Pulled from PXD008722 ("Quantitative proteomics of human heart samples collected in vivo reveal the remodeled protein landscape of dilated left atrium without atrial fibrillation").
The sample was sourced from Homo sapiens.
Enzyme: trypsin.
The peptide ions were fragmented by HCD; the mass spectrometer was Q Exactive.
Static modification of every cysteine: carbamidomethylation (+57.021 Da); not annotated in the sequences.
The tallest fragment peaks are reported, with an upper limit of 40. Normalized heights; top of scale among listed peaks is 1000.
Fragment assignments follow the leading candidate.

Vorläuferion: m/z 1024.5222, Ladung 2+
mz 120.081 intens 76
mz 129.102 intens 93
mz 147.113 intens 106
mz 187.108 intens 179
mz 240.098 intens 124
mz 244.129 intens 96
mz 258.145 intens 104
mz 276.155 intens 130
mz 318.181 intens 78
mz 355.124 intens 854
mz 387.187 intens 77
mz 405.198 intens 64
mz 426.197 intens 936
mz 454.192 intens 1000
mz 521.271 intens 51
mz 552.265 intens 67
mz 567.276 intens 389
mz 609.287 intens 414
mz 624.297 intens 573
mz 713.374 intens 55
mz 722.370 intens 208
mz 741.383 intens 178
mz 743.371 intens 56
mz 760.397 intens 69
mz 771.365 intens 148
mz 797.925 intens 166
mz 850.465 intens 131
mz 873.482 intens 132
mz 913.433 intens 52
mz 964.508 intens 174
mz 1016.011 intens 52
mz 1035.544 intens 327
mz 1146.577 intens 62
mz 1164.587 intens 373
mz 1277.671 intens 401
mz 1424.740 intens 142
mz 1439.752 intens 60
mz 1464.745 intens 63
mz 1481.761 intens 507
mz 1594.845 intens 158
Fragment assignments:
147.113  y1 +K
276.155  y2 +E
405.198  y3 +E
552.265  y4 +F
609.287  y5 +G
722.370  y6 +I
850.465  y7 +K
964.508  y8 +N
1035.544  y9 +A
1164.587  y10 +E
1277.671  y11 +L
1424.740  y12 +F
1481.761  y13 +G
741.383  y13++
1594.845  y14 +L
797.925  y14++
240.098  b2 +(pyro)-QQ
355.124  b3 +D
454.192  b4 +V
567.276  b5 +L
624.297  b6 +G
771.365  b7 +F
1439.752  b13
129.102  y1-H2O
258.145  y2-H2O
387.187  y3-H2O
1146.577  y10-H2O
1464.745  y13-NH3
426.197  a4
743.371  a7
1016.011  parent-NH3++
318.181  internal LGF
120.081  imm(F)
Candidate: (pyro)-QQDVLGFLEANKIGFEEK
Match probability: 99%
PTMs: cyclisation to pyroglutamate on the N-terminus | Formula: C93H142N22O30 | Calculated mass: 2047.0262 Da | Mass error: +1.8 ppm | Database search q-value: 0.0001 | Organism: Homo sapiens | Residues the ladder does not order: Q1-Q2